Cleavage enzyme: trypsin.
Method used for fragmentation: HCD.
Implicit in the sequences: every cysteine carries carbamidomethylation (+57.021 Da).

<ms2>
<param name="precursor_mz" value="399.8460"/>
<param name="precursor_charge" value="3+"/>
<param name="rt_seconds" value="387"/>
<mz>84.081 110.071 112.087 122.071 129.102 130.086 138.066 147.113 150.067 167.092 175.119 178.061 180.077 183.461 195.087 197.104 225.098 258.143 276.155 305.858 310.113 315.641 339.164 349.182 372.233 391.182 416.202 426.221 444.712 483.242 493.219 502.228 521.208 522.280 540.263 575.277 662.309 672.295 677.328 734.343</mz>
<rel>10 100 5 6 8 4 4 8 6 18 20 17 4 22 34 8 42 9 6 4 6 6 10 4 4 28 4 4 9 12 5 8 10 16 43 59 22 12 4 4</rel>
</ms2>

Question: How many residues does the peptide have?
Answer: Length: 13 residues.

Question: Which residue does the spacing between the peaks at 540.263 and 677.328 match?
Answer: For a gap of 137.065, the match is histidine (H), with residue mass 137.059.

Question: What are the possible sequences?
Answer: GHDGPGHGGGGHR 0.99

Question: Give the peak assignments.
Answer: 110.071 (imm. H); 112.087 (imm. R-NH3); 167.092 (a2); 175.119 (y1); 195.087 (b2); 310.113 (b3); 339.164 (y7²⁺); 416.202 (y9²⁺); 426.221 (y4); 444.712 (y10²⁺); 483.242 (y5); 493.219 (y11-H2O²⁺); 502.228 (y11²⁺); 521.208 (b6); 540.263 (y6); 677.328 (y7); 734.343 (y8)

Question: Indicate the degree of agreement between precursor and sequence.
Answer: Using the theoretical m/z of 399.8467, one obtains an error of -1.8 ppm.